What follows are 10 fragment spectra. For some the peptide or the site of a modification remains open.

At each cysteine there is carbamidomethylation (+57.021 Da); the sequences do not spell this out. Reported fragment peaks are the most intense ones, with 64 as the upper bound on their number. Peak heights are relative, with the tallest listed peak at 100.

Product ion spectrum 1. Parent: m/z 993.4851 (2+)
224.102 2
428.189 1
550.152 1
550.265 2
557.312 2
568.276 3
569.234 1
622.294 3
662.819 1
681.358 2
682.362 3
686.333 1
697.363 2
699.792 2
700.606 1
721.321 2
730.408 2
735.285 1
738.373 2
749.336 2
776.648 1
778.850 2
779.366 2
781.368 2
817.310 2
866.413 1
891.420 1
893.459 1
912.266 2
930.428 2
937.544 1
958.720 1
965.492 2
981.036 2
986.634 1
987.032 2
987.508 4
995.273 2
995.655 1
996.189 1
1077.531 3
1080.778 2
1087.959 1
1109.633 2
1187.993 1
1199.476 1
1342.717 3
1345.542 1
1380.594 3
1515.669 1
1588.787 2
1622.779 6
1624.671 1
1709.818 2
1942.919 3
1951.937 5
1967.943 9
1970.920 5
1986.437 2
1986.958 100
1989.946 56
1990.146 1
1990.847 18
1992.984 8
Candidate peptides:
1. IYSFGLGGNGQLGTGSTSNR 90%
Matched peaks:
224.102 2 unassigned
428.189 1 unassigned
550.152 1 unassigned
550.265 2 b5-H2O
557.312 2 unassigned
568.276 3 b5
569.234 1 unassigned
622.294 3 unassigned
662.819 1 unassigned
681.358 2 b6
682.362 3 unassigned
686.333 1 unassigned
697.363 2 unassigned
699.792 2 unassigned
700.606 1 unassigned
721.321 2 unassigned
730.408 2 unassigned
735.285 1 unassigned
738.373 2 b7
749.336 2 unassigned
776.648 1 unassigned
778.850 2 unassigned
779.366 2 y8
781.368 2 unassigned
817.310 2 unassigned
866.413 1 unassigned
891.420 1 b9-H2O
893.459 1 unassigned
912.266 2 unassigned
930.428 2 unassigned
937.544 1 unassigned
958.720 1 unassigned
965.492 2 unassigned
981.036 2 unassigned
986.634 1 unassigned
987.032 2 unassigned
987.508 4 unassigned
995.273 2 unassigned
995.655 1 unassigned
996.189 1 unassigned
1077.531 3 y11
1080.778 2 unassigned
1087.959 1 unassigned
1109.633 2 unassigned
1187.993 1 unassigned
1199.476 1 unassigned
1342.717 3 unassigned
1345.542 1 unassigned
1380.594 3 unassigned
1515.669 1 unassigned
1588.787 2 unassigned
1622.779 6 y17
1624.671 1 unassigned
1709.818 2 y18
1942.919 3 unassigned
1951.937 5 unassigned
1967.943 9 unassigned
1970.920 5 unassigned
1986.437 2 unassigned
1986.958 100 unassigned
1989.946 56 unassigned
1990.146 1 unassigned
1990.847 18 unassigned
1992.984 8 unassigned

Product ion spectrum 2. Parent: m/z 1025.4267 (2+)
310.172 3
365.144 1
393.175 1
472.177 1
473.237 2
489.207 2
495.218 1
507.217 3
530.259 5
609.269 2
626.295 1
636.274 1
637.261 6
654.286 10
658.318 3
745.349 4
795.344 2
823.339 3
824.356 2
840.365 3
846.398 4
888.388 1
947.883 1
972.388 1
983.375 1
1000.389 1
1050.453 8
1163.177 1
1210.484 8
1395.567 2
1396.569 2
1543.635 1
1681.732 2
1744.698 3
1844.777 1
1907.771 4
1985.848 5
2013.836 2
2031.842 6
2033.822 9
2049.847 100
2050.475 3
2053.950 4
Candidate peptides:
1. AAYSNFWCGM[+15.9949]TSQGYYK 99%
Matched peaks:
310.172 3 y2
365.144 1 int(YSN)
393.175 1 b4
472.177 1 unassigned
473.237 2 y3
489.207 2 b5-H2O
495.218 1 unassigned
507.217 3 b5
530.259 5 y4
609.269 2 unassigned
626.295 1 a6
636.274 1 b6-H2O
637.261 6 b6-NH3
654.286 10 b6
658.318 3 y5
745.349 4 y6
795.344 2 unassigned
823.339 3 b7-NH3
824.356 2 unassigned
840.365 3 b7
846.398 4 y7
888.388 1 unassigned
947.883 1 unassigned
972.388 1 unassigned
983.375 1 b8-NH3
1000.389 1 b8
1050.453 8 y9
1163.177 1 unassigned
1210.484 8 y10
1395.567 2 unassigned
1396.569 2 y11
1543.635 1 y12
1681.732 2 unassigned
1744.698 3 y14
1844.777 1 unassigned
1907.771 4 y15
1985.848 5 unassigned
2013.836 2 unassigned
2031.842 6 unassigned
2033.822 9 unassigned
2049.847 100 p
2050.475 3 unassigned
2053.950 4 unassigned

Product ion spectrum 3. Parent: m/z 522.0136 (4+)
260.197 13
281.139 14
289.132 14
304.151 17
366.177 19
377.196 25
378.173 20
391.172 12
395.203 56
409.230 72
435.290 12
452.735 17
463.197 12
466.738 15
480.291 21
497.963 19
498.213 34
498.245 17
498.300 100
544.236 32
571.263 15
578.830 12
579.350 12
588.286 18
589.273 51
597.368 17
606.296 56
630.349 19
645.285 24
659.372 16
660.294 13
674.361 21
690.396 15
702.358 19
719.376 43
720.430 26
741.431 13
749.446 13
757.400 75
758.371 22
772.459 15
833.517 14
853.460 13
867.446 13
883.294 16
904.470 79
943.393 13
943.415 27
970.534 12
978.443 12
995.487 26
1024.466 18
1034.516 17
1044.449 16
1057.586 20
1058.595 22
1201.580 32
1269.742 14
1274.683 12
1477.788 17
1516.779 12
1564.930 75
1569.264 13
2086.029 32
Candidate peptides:
1. KEHPNLFEWFCVHTLK 99%
Matched peaks:
260.197 13 y2
281.139 14 unassigned
289.132 14 unassigned
304.151 17 unassigned
366.177 19 unassigned
377.196 25 b3-H2O
378.173 20 b3-NH3
391.172 12 unassigned
395.203 56 b3
409.230 72 unassigned
435.290 12 unassigned
452.735 17 y7++
463.197 12 int(FEW)
466.738 15 unassigned
480.291 21 y4-H2O
497.963 19 unassigned
498.213 34 int(CVHT)
498.245 17 b8++
498.300 100 y4
544.236 32 unassigned
571.263 15 unassigned
578.830 12 unassigned
579.350 12 y5-H2O
588.286 18 b5-H2O
589.273 51 b5-NH3
597.368 17 y5
606.296 56 b5
630.349 19 unassigned
645.285 24 unassigned
659.372 16 unassigned
660.294 13 unassigned
674.361 21 unassigned
690.396 15 unassigned
702.358 19 b6-NH3
719.376 43 b6
720.430 26 unassigned
741.431 13 unassigned
749.446 13 unassigned
757.400 75 y6
758.371 22 unassigned
772.459 15 unassigned
833.517 14 unassigned
853.460 13 unassigned
867.446 13 unassigned
883.294 16 unassigned
904.470 79 y7
943.393 13 unassigned
943.415 27 unassigned
970.534 12 unassigned
978.443 12 b8-NH3
995.487 26 b8
1024.466 18 unassigned
1034.516 17 unassigned
1044.449 16 unassigned
1057.586 20 unassigned
1058.595 22 unassigned
1201.580 32 y9-H2O
1269.742 14 unassigned
1274.683 12 unassigned
1477.788 17 unassigned
1516.779 12 unassigned
1564.930 75 unassigned
1569.264 13 unassigned
2086.029 32 unassigned

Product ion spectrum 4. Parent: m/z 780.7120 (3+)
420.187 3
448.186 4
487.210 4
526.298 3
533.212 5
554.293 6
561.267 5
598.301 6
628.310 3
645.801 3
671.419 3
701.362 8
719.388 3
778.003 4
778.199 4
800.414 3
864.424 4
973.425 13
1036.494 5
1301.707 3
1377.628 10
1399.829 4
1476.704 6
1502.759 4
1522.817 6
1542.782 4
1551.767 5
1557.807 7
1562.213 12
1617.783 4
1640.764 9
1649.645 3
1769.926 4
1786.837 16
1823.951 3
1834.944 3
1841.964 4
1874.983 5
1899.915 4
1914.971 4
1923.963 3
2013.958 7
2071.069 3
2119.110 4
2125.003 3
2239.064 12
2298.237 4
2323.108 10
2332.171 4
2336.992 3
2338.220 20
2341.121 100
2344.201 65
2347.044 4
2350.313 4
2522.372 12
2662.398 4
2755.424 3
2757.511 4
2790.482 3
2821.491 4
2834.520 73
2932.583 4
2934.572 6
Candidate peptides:
1. TPQNLFYVSGFISQCTHGAGR 99%
Matched peaks:
420.187 3 unassigned
448.186 4 unassigned
487.210 4 y9++
526.298 3 a5
533.212 5 unassigned
554.293 6 b5
561.267 5 unassigned
598.301 6 y6
628.310 3 unassigned
645.801 3 y12++
671.419 3 unassigned
701.362 8 b6
719.388 3 unassigned
778.003 4 unassigned
778.199 4 unassigned
800.414 3 unassigned
864.424 4 b7
973.425 13 y9
1036.494 5 unassigned
1301.707 3 unassigned
1377.628 10 y13
1399.829 4 unassigned
1476.704 6 y14
1502.759 4 unassigned
1522.817 6 unassigned
1542.782 4 unassigned
1551.767 5 unassigned
1557.807 7 unassigned
1562.213 12 unassigned
1617.783 4 unassigned
1640.764 9 unassigned
1649.645 3 unassigned
1769.926 4 unassigned
1786.837 16 y16
1823.951 3 unassigned
1834.944 3 unassigned
1841.964 4 unassigned
1874.983 5 unassigned
1899.915 4 y17
1914.971 4 unassigned
1923.963 3 unassigned
2013.958 7 y18
2071.069 3 unassigned
2119.110 4 unassigned
2125.003 3 y19-NH3
2239.064 12 y20
2298.237 4 unassigned
2323.108 10 unassigned
2332.171 4 unassigned
2336.992 3 unassigned
2338.220 20 unassigned
2341.121 100 unassigned
2344.201 65 unassigned
2347.044 4 unassigned
2350.313 4 unassigned
2522.372 12 unassigned
2662.398 4 unassigned
2755.424 3 unassigned
2757.511 4 unassigned
2790.482 3 unassigned
2821.491 4 unassigned
2834.520 73 unassigned
2932.583 4 unassigned
2934.572 6 unassigned

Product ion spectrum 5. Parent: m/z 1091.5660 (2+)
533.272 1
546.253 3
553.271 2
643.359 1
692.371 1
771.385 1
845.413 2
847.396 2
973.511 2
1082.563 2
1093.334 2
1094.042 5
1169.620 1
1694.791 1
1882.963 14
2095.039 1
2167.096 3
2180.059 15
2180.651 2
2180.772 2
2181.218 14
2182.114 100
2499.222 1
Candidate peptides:
1. LWPFVSDPAPVPSSQAAVSAR 90%
Matched peaks:
533.272 1 unassigned
546.253 3 unassigned
553.271 2 unassigned
643.359 1 b5
692.371 1 unassigned
771.385 1 unassigned
845.413 2 b7
847.396 2 unassigned
973.511 2 y10
1082.563 2 p-H2O++
1093.334 2 unassigned
1094.042 5 unassigned
1169.620 1 y12
1694.791 1 unassigned
1882.963 14 y19
2095.039 1 unassigned
2167.096 3 unassigned
2180.059 15 unassigned
2180.651 2 unassigned
2180.772 2 unassigned
2181.218 14 unassigned
2182.114 100 p
2499.222 1 unassigned

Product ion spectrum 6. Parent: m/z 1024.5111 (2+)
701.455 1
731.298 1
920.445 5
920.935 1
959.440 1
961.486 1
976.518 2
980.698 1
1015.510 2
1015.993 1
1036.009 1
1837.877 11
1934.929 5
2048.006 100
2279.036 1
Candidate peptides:
1. IPHFGYCDEIDLTQLVK 60%
Matched peaks:
701.455 1 y6
731.298 1 unassigned
920.445 5 unassigned
920.935 1 unassigned
959.440 1 y16-NH3++
961.486 1 unassigned
976.518 2 unassigned
980.698 1 unassigned
1015.510 2 p-H2O++
1015.993 1 p-NH3++
1036.009 1 unassigned
1837.877 11 y15
1934.929 5 y16
2048.006 100 p
2279.036 1 unassigned

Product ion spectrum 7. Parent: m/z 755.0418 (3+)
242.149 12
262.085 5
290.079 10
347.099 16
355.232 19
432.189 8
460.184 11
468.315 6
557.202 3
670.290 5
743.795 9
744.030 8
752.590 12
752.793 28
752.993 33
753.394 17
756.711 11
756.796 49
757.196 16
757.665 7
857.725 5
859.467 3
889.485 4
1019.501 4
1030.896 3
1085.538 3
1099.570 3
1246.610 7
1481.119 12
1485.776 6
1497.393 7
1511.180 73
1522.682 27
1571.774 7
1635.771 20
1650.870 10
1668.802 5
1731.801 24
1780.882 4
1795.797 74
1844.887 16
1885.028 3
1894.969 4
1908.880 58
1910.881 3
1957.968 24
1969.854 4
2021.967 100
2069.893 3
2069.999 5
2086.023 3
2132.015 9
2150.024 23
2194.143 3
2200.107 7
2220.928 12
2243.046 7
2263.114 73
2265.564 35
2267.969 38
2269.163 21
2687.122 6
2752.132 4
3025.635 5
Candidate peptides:
1. IQLLCLM[+15.9949]EM[+15.9949]TFTRPANHR 90%
Matched peaks:
242.149 12 b2
262.085 5 unassigned
290.079 10 unassigned
347.099 16 unassigned
355.232 19 b3
432.189 8 unassigned
460.184 11 unassigned
468.315 6 b4
557.202 3 unassigned
670.290 5 unassigned
743.795 9 unassigned
744.030 8 unassigned
752.590 12 unassigned
752.793 28 unassigned
752.993 33 unassigned
753.394 17 unassigned
756.711 11 unassigned
756.796 49 unassigned
757.196 16 unassigned
757.665 7 unassigned
857.725 5 unassigned
859.467 3 unassigned
889.485 4 unassigned
1019.501 4 unassigned
1030.896 3 unassigned
1085.538 3 unassigned
1099.570 3 y9
1246.610 7 y10
1481.119 12 unassigned
1485.776 6 unassigned
1497.393 7 unassigned
1511.180 73 unassigned
1522.682 27 y12
1571.774 7 y13-CH4SO
1635.771 20 y13
1650.870 10 unassigned
1668.802 5 unassigned
1731.801 24 y14-CH4SO
1780.882 4 unassigned
1795.797 74 y14
1844.887 16 y15-CH4SO
1885.028 3 unassigned
1894.969 4 unassigned
1908.880 58 y15
1910.881 3 unassigned
1957.968 24 y16-CH4SO
1969.854 4 unassigned
2021.967 100 y16
2069.893 3 unassigned
2069.999 5 unassigned
2086.023 3 y17-CH4SO
2132.015 9 y17-H2O
2150.024 23 y17
2194.143 3 unassigned
2200.107 7 unassigned
2220.928 12 unassigned
2243.046 7 unassigned
2263.114 73 p
2265.564 35 unassigned
2267.969 38 unassigned
2269.163 21 unassigned
2687.122 6 unassigned
2752.132 4 unassigned
3025.635 5 unassigned

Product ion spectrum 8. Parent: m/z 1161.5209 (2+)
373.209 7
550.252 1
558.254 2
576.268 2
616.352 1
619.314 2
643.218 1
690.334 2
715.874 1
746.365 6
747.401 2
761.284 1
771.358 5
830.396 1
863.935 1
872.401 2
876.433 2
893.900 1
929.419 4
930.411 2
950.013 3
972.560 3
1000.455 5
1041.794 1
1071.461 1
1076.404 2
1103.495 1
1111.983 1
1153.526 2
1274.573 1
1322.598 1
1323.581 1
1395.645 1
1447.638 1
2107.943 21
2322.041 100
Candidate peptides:
1. VDPTYGLESSCIAGTGPDEPEK 90%
Matched peaks:
373.209 7 y3
550.252 1 unassigned
558.254 2 b5-H2O
576.268 2 b5
616.352 1 unassigned
619.314 2 unassigned
643.218 1 unassigned
690.334 2 unassigned
715.874 1 unassigned
746.365 6 b7
747.401 2 unassigned
761.284 1 unassigned
771.358 5 y7
830.396 1 unassigned
863.935 1 unassigned
872.401 2 y8
876.433 2 unassigned
893.900 1 unassigned
929.419 4 y9
930.411 2 unassigned
950.013 3 unassigned
972.560 3 unassigned
1000.455 5 y10
1041.794 1 unassigned
1071.461 1 unassigned
1076.404 2 unassigned
1103.495 1 y21-NH3++
1111.983 1 y21++
1153.526 2 unassigned
1274.573 1 unassigned
1322.598 1 b12
1323.581 1 unassigned
1395.645 1 unassigned
1447.638 1 y14
2107.943 21 y20
2322.041 100 p

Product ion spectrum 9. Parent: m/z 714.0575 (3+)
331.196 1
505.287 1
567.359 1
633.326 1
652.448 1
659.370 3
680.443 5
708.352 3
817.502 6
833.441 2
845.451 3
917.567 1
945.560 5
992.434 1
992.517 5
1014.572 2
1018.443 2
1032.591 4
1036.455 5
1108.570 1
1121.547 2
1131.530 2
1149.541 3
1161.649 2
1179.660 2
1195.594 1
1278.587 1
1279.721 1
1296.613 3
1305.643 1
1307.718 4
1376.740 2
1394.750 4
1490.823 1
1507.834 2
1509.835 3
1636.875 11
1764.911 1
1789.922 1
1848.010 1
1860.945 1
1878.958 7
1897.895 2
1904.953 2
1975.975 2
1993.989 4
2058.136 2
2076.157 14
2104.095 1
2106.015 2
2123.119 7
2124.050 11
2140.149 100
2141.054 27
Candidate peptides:
1. RPLSLLHQSFQSLEPIM[+15.9949]K 99%
Matched peaks:
331.196 1 unassigned
505.287 1 unassigned
567.359 1 b5
633.326 1 y5
652.448 1 a6
659.370 3 unassigned
680.443 5 b6
708.352 3 unassigned
817.502 6 b7
833.441 2 y7
845.451 3 unassigned
917.567 1 a8
945.560 5 b8
992.434 1 unassigned
992.517 5 unassigned
1014.572 2 b9-H2O
1018.443 2 unassigned
1032.591 4 b9
1036.455 5 unassigned
1108.570 1 y9
1121.547 2 unassigned
1131.530 2 unassigned
1149.541 3 unassigned
1161.649 2 b10-H2O
1179.660 2 b10
1195.594 1 y10
1278.587 1 unassigned
1279.721 1 a11
1296.613 3 unassigned
1305.643 1 y11-H2O
1307.718 4 b11
1376.740 2 b12-H2O
1394.750 4 b12
1490.823 1 unassigned
1507.834 2 b13
1509.835 3 unassigned
1636.875 11 b14
1764.911 1 unassigned
1789.922 1 unassigned
1848.010 1 unassigned
1860.945 1 unassigned
1878.958 7 unassigned
1897.895 2 unassigned
1904.953 2 unassigned
1975.975 2 unassigned
1993.989 4 unassigned
2058.136 2 unassigned
2076.157 14 unassigned
2104.095 1 unassigned
2106.015 2 unassigned
2123.119 7 unassigned
2124.050 11 unassigned
2140.149 100 p
2141.054 27 unassigned

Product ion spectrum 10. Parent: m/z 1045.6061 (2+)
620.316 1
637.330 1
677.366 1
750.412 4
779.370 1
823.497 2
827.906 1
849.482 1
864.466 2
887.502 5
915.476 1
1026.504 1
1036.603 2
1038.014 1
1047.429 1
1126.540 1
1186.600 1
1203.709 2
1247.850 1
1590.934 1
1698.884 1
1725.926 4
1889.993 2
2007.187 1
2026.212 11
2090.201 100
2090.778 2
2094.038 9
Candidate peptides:
1. EVLASHLVQLIPILVNGM[+15.9949]K 90%
Matched peaks:
620.316 1 unassigned
637.330 1 b6
677.366 1 y6
750.412 4 b7
779.370 1 unassigned
823.497 2 unassigned
827.906 1 unassigned
849.482 1 b8
864.466 2 unassigned
887.502 5 y8
915.476 1 unassigned
1026.504 1 unassigned
1036.603 2 p-H2O++
1038.014 1 unassigned
1047.429 1 unassigned
1126.540 1 unassigned
1186.600 1 unassigned
1203.709 2 b11
1247.850 1 unassigned
1590.934 1 y14
1698.884 1 unassigned
1725.926 4 unassigned
1889.993 2 unassigned
2007.187 1 unassigned
2026.212 11 unassigned
2090.201 100 p
2090.778 2 unassigned
2094.038 9 unassigned

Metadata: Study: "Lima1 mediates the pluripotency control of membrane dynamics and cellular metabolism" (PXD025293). The sample was taken from Mus musculus. enzyme=trypsin. The mass spectrometer was timsTOF Pro. Fragment peaks have been charge-reduced to 1+ wherever their charge could be determined.